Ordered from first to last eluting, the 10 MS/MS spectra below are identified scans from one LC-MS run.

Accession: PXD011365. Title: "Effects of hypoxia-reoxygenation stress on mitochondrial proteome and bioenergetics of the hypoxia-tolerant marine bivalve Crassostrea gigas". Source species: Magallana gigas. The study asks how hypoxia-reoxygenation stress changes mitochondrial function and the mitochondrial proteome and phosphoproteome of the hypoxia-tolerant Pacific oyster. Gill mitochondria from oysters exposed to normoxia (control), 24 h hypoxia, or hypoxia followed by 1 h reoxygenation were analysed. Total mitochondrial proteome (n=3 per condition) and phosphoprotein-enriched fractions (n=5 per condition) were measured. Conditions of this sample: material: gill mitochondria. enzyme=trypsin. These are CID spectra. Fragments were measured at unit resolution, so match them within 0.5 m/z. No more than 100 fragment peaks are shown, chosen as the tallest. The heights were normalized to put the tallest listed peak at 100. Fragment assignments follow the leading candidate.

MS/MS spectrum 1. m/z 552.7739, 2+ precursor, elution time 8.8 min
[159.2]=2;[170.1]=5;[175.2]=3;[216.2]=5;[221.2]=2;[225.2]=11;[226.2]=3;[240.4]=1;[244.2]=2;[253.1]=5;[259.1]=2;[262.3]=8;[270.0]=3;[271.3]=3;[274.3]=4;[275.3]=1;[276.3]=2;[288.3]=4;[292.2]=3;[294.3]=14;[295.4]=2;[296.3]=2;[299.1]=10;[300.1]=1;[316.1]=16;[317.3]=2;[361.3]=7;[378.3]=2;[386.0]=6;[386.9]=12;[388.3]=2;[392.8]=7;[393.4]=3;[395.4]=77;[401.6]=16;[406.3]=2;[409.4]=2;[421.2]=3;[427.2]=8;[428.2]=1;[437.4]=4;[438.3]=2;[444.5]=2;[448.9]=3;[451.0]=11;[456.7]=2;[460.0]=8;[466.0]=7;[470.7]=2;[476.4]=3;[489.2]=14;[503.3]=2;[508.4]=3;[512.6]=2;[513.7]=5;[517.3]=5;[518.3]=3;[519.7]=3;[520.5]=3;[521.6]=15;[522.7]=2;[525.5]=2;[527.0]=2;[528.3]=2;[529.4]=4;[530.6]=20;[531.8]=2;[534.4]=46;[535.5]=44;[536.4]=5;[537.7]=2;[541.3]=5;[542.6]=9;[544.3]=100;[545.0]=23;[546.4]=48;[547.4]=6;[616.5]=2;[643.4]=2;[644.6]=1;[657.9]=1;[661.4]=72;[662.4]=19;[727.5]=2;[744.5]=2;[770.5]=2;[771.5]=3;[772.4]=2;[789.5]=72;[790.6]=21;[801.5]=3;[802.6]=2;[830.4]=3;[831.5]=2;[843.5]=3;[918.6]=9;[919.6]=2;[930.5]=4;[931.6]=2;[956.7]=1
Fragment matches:
| m/z | ion |
|---|---|
| 175.2 | y1 |
| 244.2 | y2-H2O |
| 262.3 | y2 |
| 288.3 | a2 |
| 316.1 | b2 |
| 361.3 | y3 |
| 395.4 | y7++ |
| 427.2 | b3-NH3 |
| 428.2 | b3-NH3 iso1 |
| 451.0 | y8-H2O++ |
| 489.2 | y4 |
| 528.3 | y5-H2O |
| 529.4 | y5-NH3 |
| 541.3 | b4-H2O |
| 544.3 | p-H2O++ |
| 546.4 | y5 |
| 547.4 | y5 iso1 |
| 643.4 | y6-H2O |
| 661.4 | y6 |
| 662.4 | y6 iso1 |
| 744.5 | b6 |
| 771.5 | y7-H2O |
| 789.5 | y7 |
| 790.6 | y7 iso1 |
| 843.5 | b7 |
| 918.6 | y8 |
| 919.6 | y8 iso1 |
| 930.5 | b8 |
| 931.6 | b8 iso1 |
Putative peptide: WEKDGQVSR (confidence 99%)
Precursor error: -2.5 ppm | Bonds covered: 8 of 8 | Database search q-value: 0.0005

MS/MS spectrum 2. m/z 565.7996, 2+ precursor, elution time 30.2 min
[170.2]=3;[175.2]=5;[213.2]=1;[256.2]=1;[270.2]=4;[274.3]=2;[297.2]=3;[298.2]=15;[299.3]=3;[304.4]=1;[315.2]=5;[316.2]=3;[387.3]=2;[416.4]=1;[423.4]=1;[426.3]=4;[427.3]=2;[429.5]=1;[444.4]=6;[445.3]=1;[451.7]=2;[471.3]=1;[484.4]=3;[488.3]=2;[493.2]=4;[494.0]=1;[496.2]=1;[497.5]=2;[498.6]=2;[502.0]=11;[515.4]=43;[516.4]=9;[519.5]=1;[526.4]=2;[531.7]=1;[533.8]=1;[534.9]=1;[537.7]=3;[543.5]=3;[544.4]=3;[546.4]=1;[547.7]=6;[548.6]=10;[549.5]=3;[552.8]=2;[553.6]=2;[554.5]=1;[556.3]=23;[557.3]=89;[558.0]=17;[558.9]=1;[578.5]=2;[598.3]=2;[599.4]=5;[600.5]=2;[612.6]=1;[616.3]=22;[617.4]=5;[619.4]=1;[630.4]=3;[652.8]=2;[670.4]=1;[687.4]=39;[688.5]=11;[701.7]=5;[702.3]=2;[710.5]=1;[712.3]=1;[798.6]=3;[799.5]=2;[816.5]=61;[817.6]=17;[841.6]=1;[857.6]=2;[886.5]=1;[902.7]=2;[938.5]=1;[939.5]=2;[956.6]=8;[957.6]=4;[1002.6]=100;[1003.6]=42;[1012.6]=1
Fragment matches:
| m/z | ion |
|---|---|
| 175.2 | y1 |
| 274.3 | y2 |
| 297.2 | b2-H2O |
| 298.2 | b2-NH3 |
| 315.2 | b2 |
| 387.3 | y3 |
| 426.3 | b3-H2O |
| 444.4 | b3 |
| 445.3 | b3 iso1 |
| 484.4 | b4-NH3 |
| 502.0 | y8++ |
| 515.4 | y4 |
| 516.4 | y4 iso1 |
| 557.3 | p-H2O++ |
| 598.3 | b5-H2O |
| 599.4 | b5-NH3 |
| 600.5 | b5-NH3 iso1 |
| 616.3 | b5 |
| 617.4 | b5 iso1 |
| 630.4 | y5 |
| 687.4 | y6 |
| 688.5 | y6 iso1 |
| 798.6 | y7-H2O |
| 816.5 | y7 |
| 817.6 | y7 iso1 |
| 857.6 | b7 |
| 956.6 | b8 |
| 957.6 | b8 iso1 |
| 1002.6 | y8 |
| 1003.6 | y8 iso1 |
Putative peptide: KWEGDQLVR (confidence 99%)
Precursor error: -3.0 ppm | Bonds covered: 8 of 8 | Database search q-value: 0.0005

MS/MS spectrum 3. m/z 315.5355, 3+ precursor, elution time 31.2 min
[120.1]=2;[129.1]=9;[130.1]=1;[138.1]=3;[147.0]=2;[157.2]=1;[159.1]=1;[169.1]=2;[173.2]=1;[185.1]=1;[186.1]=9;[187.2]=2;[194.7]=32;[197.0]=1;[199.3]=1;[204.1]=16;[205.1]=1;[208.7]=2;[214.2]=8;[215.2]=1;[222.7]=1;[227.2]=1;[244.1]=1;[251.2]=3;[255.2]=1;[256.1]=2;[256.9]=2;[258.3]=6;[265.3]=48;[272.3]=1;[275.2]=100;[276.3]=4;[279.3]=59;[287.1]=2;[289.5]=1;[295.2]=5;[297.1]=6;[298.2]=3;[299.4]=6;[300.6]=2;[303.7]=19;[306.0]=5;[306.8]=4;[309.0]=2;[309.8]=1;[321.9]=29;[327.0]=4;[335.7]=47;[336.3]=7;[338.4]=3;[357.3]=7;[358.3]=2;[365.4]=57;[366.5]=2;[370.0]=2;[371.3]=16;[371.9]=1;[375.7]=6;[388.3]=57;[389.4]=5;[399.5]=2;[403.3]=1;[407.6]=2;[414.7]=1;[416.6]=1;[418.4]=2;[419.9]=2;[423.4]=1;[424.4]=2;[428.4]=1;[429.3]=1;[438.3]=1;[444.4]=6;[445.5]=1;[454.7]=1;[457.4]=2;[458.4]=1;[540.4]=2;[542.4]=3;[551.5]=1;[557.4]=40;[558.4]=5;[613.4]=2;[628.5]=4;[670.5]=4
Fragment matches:
| m/z | ion |
|---|---|
| 129.1 | y1-H2O |
| 194.7 | y4++ |
| 204.1 | y2 |
| 251.2 | y5++ |
| 275.2 | y3 |
| 279.3 | b5++ |
| 335.7 | b6++ or y7++ |
| 371.3 | b7++ or y4-NH3 |
| 388.3 | y4 |
| 389.4 | y4 iso1 |
| 444.4 | b4 |
| 445.5 | b4 iso1 |
| 557.4 | b5 |
| 558.4 | b5 iso1 |
| 670.5 | b6 |
Putative peptide: FKPALLAGK (confidence 99%)
Precursor error: -0.9 ppm | Bonds covered: 4 of 8 | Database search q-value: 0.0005

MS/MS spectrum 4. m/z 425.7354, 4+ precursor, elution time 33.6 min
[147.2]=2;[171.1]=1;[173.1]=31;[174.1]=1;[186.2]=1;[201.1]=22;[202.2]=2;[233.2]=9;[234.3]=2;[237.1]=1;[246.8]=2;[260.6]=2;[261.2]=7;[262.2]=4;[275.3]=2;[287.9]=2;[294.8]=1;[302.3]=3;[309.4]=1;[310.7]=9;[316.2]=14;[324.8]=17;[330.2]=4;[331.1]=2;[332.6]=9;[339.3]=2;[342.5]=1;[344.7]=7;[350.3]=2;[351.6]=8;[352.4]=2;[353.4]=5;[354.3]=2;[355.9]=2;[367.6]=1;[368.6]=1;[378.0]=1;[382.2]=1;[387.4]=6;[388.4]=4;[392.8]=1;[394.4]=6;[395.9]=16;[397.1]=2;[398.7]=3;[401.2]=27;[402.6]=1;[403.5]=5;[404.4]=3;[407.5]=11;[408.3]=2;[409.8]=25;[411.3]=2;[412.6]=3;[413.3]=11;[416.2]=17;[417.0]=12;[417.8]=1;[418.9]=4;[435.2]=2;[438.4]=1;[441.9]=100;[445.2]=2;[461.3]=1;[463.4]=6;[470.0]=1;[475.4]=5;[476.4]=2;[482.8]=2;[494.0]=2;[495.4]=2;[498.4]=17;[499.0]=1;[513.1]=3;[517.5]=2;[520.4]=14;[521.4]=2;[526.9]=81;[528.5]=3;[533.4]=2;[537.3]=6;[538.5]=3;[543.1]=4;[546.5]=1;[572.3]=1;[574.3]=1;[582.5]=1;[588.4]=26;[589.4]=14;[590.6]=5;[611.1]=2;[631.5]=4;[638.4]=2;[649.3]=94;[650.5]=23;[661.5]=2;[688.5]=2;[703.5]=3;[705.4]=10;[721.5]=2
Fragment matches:
| m/z | ion |
|---|---|
| 275.3 | y3 |
| 324.8 | b6++ |
| 332.6 | y11+++ |
| 350.3 | b3 |
| 351.6 | y12+++ |
| 409.8 | b8++ |
| 413.3 | y9++ or y14+++ |
| 441.9 | y10++ |
| 463.4 | b4 |
| 475.4 | y5 |
| 498.4 | y11++ |
| 520.4 | b5 |
| 521.4 | b5 iso1 |
| 526.9 | y12++ |
| 649.3 | b14++ |
| 705.4 | b7 |
Putative peptide: VHLIGQGLGAHAAAEAGK (confidence 99%)
Precursor error: -2.4 ppm | Bonds covered: 9 of 17 | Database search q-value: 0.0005

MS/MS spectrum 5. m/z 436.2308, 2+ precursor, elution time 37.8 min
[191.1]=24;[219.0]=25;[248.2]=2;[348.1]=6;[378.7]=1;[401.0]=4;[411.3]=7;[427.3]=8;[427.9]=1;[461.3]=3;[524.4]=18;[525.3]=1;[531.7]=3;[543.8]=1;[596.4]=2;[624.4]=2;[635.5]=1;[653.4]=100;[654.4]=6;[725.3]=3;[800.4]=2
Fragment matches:
| m/z | ion |
|---|---|
| 191.1 | a2 |
| 219.0 | b2 |
| 248.2 | y2 |
| 348.1 | b3 |
| 401.0 | y6++ |
| 411.3 | y3 |
| 427.3 | p-H2O++ |
| 461.3 | b4 |
| 524.4 | y4 |
| 525.3 | y4 iso1 |
| 624.4 | b5 |
| 653.4 | y5 |
| 654.4 | y5 iso1 |
| 725.3 | b6 |
Putative peptide: AFEIYTK (confidence 99%)
Precursor error: -1.9 ppm | Bonds covered: 6 of 6 | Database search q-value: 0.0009

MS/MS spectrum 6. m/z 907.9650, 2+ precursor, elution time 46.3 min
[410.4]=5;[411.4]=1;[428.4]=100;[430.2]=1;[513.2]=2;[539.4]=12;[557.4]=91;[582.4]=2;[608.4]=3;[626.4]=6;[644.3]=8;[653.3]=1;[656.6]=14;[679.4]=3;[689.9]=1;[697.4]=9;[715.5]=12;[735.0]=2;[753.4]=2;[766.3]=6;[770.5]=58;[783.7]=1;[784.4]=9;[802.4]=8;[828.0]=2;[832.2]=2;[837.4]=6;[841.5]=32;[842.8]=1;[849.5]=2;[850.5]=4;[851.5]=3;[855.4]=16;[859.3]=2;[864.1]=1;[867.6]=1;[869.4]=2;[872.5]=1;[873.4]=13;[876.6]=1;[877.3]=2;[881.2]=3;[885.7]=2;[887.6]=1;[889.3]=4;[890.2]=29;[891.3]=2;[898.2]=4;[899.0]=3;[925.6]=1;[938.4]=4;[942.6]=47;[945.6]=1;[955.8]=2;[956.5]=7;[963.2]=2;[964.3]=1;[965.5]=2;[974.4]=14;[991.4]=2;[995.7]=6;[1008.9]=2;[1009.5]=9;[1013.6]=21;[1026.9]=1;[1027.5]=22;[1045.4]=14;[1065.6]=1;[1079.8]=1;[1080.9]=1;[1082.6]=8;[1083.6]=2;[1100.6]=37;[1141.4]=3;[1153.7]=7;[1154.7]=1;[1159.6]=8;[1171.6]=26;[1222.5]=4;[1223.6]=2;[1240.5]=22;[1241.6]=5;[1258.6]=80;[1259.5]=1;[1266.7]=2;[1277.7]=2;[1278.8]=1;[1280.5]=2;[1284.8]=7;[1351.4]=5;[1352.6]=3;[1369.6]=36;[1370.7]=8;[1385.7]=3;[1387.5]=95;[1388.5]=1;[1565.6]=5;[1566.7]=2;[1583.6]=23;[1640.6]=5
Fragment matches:
| m/z | ion |
|---|---|
| 410.4 | y4-H2O |
| 428.4 | y4 |
| 539.4 | y5-H2O |
| 557.4 | y5 |
| 626.4 | b7-H2O |
| 644.3 | b7 |
| 656.6 | y6 |
| 697.4 | b8-H2O |
| 715.5 | b8 |
| 770.5 | y7 |
| 784.4 | b9-H2O |
| 802.4 | b9 |
| 841.5 | y8 |
| 855.4 | b10-H2O |
| 873.4 | b10 |
| 942.6 | y9 |
| 956.5 | b11-H2O |
| 974.4 | b11 |
| 995.7 | y10-H2O |
| 1013.6 | y10 |
| 1027.5 | b12-H2O |
| 1045.4 | b12 |
| 1082.6 | y11-H2O |
| 1100.6 | y11 |
| 1153.7 | y12-H2O |
| 1159.6 | b13 |
| 1171.6 | y12 |
| 1240.5 | b14-H2O |
| 1258.6 | b14 |
| 1259.5 | b14 iso1 |
| 1284.8 | y13 |
| 1385.7 | y14 |
| 1387.5 | b15 |
| 1388.5 | b15 iso1 |
Putative peptide: AAADTTLASATANVEPVGR (confidence 99%)
Precursor error: -0.9 ppm | Bonds covered: 11 of 18 | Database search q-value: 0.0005

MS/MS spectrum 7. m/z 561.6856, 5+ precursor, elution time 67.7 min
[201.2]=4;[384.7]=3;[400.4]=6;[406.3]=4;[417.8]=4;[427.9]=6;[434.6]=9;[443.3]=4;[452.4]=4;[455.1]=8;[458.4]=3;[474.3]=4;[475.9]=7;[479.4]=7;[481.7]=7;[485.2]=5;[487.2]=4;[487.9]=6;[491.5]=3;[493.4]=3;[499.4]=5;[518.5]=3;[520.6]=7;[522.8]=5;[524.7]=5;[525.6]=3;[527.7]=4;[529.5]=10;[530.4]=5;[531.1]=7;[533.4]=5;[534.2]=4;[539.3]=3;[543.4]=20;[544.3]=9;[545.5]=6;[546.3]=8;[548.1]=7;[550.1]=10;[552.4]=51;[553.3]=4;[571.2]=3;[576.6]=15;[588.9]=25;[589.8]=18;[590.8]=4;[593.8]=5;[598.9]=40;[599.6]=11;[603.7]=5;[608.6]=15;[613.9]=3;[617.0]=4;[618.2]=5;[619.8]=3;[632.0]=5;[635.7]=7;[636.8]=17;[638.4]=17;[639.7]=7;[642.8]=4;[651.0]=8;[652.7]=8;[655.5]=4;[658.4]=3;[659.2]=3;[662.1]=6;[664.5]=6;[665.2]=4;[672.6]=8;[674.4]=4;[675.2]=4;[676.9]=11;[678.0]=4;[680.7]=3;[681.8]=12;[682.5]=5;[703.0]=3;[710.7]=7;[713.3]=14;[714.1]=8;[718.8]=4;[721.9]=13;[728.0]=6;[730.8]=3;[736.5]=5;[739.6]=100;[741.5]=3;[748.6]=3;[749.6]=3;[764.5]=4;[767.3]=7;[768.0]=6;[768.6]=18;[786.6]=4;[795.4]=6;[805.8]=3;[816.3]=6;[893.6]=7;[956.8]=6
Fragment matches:
| m/z | ion |
|---|---|
| 434.6 | b7++ |
| 455.1 | y11+++ |
| 598.9 | b10++ |
| 672.6 | b17+++ |
| 681.8 | y11++ |
| 713.3 | b12-NH3++ or b12-H2O++ |
| 721.9 | b12++ |
| 739.6 | y12++ |
Putative peptide: NVKPEHYLNTMDFLQAIRETQEK (confidence 98%)
Precursor error: -1.7 ppm | Bonds covered: 5 of 22 | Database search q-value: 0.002

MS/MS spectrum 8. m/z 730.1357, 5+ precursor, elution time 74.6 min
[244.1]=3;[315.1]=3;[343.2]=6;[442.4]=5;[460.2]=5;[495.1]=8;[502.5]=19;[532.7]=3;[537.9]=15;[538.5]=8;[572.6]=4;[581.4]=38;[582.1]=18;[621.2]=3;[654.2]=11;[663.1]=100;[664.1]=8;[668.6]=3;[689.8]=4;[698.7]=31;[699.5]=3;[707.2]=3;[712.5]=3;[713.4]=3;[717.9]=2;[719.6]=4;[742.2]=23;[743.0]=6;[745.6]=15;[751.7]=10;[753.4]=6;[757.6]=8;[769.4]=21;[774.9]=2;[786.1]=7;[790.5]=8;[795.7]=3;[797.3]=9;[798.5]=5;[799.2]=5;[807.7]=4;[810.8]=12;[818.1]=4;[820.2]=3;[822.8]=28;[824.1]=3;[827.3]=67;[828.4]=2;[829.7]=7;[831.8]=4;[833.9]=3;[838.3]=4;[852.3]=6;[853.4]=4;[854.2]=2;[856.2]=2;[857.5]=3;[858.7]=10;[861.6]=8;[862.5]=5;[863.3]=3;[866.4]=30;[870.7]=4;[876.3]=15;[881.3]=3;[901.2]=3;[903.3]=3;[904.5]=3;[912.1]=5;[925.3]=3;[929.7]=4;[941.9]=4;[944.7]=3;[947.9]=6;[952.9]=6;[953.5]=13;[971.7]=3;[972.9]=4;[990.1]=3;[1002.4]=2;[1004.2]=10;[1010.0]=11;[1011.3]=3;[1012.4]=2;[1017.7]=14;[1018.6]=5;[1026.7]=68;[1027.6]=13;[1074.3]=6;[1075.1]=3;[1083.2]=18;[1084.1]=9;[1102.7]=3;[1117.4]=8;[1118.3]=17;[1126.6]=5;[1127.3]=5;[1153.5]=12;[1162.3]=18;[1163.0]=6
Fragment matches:
| m/z | ion |
|---|---|
| 343.2 | b4 |
| 502.5 | y9++ |
| 537.9 | y10++ |
| 581.4 | y11++ |
| 621.2 | b6 |
| 663.1 | y12++ |
| 698.7 | y13++ |
| 742.2 | y14++ |
| 790.5 | y7 |
| 876.3 | y23+++ |
| 1026.7 | b17++ |
| 1083.2 | b18++ |
| 1153.5 | b20-NH3++ or b20-H2O++ |
Putative peptide: GEGVFMWDVDGNRYYDFLSAYSAVNQGHSHPK (confidence 99%)
Precursor error: +1.4 ppm | Bonds covered: 11 of 31 | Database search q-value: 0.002

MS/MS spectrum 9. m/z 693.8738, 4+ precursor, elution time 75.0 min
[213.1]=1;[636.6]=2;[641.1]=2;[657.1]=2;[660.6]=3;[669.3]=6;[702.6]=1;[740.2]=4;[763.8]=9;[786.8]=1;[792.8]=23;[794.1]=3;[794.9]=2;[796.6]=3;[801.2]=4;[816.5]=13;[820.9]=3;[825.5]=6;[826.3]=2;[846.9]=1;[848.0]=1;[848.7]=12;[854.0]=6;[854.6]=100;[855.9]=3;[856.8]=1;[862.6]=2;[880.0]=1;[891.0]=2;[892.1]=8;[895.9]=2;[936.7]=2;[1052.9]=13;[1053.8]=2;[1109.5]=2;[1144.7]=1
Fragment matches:
| m/z | ion |
|---|---|
| 669.3 | b7 |
| 763.8 | y20+++ |
| 792.8 | y21+++ |
| 794.1 | y13++ |
| 816.5 | y22+++ |
| 854.6 | y23+++ |
| 892.1 | y24+++ |
| 1052.9 | y18++ |
Putative peptide: VLNASALPLLGHLHPEFTQIMDEVK (confidence 90%)
Precursor error: -0.7 ppm | Bonds covered: 7 of 24 | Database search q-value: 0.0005

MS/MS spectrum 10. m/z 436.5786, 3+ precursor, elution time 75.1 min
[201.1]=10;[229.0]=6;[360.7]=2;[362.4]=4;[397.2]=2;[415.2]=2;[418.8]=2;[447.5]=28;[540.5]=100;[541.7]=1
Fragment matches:
| m/z | ion |
|---|---|
| 201.1 | a2 |
| 229.0 | b2 |
| 360.7 | y9+++ |
| 362.4 | y6++ |
| 397.2 | b3-H2O |
| 415.2 | b3 |
| 447.5 | y8++ |
| 540.5 | y9++ |
Putative peptide: DLWGLIHAINR (confidence 90%)
Precursor error: -0.5 ppm | Bonds covered: 3 of 10 | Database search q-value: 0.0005